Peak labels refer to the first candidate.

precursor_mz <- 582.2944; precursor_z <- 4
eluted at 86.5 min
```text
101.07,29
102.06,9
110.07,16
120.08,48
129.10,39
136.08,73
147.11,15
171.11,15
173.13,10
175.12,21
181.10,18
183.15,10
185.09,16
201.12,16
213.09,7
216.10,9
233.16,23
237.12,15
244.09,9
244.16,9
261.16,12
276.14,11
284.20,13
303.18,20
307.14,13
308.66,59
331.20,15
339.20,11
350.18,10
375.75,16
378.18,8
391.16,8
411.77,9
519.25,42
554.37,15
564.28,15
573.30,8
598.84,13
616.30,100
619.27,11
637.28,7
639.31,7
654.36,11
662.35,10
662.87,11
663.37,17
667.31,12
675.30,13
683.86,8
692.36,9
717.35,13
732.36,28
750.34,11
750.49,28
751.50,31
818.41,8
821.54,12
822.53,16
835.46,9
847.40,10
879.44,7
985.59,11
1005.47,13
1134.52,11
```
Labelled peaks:
mz,ion
616.30,y5
136.08,immonium Y
308.66,y5(2+)
120.08,immonium F
519.25,y4
101.07,immonium Q
732.36,b6-H2O
175.12,y1
303.18,y2
201.12,internal SL
185.09,internal PS
717.35,y6
619.27,b5-H2O
350.18,y6-H2O(2+)
173.13,internal SL-CO
102.06,a1
818.41,y7
637.28,b5
213.09,b2-H2O
Putative peptide: ETDKYIKEFGSLPTTPSEQR, strong, 90%
Monoisotopic mass: 2325.1489 Da | Residues whose order the peaks leave open: E1-Y5, I6-P13, S17-E18

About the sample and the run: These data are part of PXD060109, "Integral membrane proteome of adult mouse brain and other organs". The material is from Mus musculus. Sample conditions: genotype: wild type; material: lung; extract: integral membrane fraction (carbonate-extracted); time: adult. Digest: trypsin.